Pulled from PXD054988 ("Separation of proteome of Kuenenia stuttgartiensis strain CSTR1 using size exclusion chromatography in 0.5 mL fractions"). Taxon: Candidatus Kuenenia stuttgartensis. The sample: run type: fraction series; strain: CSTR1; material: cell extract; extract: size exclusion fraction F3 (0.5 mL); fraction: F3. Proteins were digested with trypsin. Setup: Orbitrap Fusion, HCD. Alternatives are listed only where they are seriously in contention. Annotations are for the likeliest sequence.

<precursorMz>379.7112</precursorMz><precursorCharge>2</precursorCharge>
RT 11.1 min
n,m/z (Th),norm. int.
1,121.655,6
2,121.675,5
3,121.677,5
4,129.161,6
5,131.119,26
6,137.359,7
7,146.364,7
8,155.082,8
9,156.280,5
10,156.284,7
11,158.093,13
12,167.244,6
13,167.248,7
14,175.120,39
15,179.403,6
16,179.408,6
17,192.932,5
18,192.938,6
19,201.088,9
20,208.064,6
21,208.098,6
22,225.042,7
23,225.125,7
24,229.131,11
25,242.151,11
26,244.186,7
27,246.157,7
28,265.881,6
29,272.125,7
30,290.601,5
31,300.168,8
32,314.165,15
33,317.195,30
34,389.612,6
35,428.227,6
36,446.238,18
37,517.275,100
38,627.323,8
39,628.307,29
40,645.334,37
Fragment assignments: 175.120 y1; 246.157 y2; 317.195 y3; 446.238 y4; 517.275 y5; 645.334 y6; 242.151 b2; 158.093 y1-NH3; 229.131 y2-NH3; 300.168 y3-NH3; 428.227 y4-H2O; 627.323 y6-H2O; 628.307 y6-NH3; 314.165 y6-H2O^2+; 225.125 b2-NH3; 201.088 internal-AE; 272.125 internal-AEA
Sequence: IQAEAAR
ID confidence: 0.99
Formula: C31H55N11O11
Backbone bonds with an ion: 6 of 6
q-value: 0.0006
Source protein: Putative hydroxylamine oxidoreductase hao (hao_2, A0A2C9CG41)
Location: 526-532
Organism: Kuenenia stuttgartiensis
Stretches of unproven order: none